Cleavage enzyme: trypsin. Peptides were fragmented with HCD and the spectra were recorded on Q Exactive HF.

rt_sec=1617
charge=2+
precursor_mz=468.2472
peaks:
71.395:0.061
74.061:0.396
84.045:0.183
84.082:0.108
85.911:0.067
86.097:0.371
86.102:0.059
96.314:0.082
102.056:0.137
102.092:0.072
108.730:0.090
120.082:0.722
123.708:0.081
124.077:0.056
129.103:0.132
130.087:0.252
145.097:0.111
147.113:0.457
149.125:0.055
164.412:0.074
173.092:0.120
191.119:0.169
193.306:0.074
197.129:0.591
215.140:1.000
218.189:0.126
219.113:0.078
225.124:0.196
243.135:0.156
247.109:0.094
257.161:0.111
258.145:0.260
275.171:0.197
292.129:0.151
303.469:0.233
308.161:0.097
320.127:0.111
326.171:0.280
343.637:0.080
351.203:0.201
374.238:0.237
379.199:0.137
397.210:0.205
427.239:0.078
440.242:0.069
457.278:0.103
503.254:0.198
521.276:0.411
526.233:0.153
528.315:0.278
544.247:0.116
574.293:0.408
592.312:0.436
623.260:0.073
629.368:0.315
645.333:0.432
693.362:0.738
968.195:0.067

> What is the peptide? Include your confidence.
1. ELTAM(ox)VQK (0.99)

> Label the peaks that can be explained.
74.061 imm T | 84.045 imm E-H2O | 84.082 imm K-NH3 | 86.097 imm L/I | 102.056 a1 | 129.103 y1-H2O | 130.087 y1-NH3 | 145.097 int TA-CO | 147.113 y1 | 173.092 int TA | 215.140 a2 | 225.124 b2-H2O | 243.135 b2 | 247.109 int M(ox)V | 257.161 y2-H2O | 258.145 y2-NH3 | 275.171 y2 | 320.127 int TAM(ox) | 326.171 b3-H2O | 374.238 y3 | 397.210 b4-H2O | 457.278 y4-CH4SO | 521.276 y4 | 528.315 y5-CH4SO | 544.247 b5-H2O | 592.312 y5 | 693.362 y6
Probable co-eluting peptide: SGFAAEAQR, 2+, precursor 468.73. Ions: 292.129 b3 | 503.254 y4 | 574.293 y5 | 645.333 y6